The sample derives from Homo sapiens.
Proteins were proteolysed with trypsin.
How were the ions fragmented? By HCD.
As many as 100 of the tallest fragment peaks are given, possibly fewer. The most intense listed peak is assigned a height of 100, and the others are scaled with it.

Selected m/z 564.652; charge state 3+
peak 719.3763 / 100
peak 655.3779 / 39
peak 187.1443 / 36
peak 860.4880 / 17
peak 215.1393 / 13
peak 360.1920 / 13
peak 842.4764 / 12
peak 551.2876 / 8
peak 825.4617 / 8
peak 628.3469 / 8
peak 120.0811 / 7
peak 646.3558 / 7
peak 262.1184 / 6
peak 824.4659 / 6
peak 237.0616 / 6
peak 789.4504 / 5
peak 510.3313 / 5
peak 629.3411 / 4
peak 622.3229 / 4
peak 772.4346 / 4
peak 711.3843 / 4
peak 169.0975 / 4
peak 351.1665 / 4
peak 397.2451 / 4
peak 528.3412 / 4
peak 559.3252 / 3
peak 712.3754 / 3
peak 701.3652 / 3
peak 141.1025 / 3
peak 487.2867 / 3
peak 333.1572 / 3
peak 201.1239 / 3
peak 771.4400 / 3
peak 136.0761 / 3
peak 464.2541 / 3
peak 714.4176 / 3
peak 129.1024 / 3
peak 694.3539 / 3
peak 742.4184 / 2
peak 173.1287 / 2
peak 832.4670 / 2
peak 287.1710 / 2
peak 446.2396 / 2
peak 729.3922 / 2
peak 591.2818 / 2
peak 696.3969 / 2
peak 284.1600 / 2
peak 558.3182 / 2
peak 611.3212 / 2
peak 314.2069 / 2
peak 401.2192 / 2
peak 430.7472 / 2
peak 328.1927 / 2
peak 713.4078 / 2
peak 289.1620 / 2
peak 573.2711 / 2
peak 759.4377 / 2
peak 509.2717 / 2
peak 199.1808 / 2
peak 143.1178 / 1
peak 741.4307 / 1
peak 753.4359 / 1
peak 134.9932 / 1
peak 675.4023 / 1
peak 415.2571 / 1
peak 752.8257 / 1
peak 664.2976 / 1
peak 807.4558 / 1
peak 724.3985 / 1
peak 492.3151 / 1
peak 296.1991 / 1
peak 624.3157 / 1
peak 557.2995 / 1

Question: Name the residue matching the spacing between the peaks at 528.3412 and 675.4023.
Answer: It works out to 147.0611, which fits phenylalanine (F) (residue mass 147.0684).

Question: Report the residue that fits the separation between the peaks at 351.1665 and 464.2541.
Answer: Spacing 113.0876 -> leucine or isoleucine (L/I), residue mass 113.0841.

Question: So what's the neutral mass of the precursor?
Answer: 1690.934 Da, found by subtracting 1.00728 from the m/z and multiplying the difference by 3.

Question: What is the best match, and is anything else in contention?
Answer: TISLLFNAIPASLGM(ox)K
Match confidence: near certain, 99%

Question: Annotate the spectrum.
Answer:
351.1665  y3
464.2541  y4
551.2876  y5
622.3229  y6
719.3763  y7
360.1920  y7^2
832.4670  y8
509.2717  y10^2
215.1393  b2
415.2571  b4
528.3412  b5
675.4023  b6
789.4504  b7
860.4880  b8
129.1024  y1-18
287.1710  y3-64
333.1572  y3-18
487.2867  y5-64
655.3779  y7-64
701.3652  y7-18
328.1927  y7-64^2
284.1600  b3-18
397.2451  b4-18
510.3313  b5-18
771.4400  b7-18
842.4764  b8-18
187.1443  a2
141.1025  internal PA-28
169.0975  internal PA
173.1287  internal IS-28
201.1239  internal IS
262.1184  internal FN
296.1991  internal ISL-18
314.2069  internal ISL
446.2396  internal LFNA
573.2711  internal PASLGM(ox)
120.0811  immonium F

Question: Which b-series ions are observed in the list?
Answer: b2, b4, b5, b6, b7 and b8.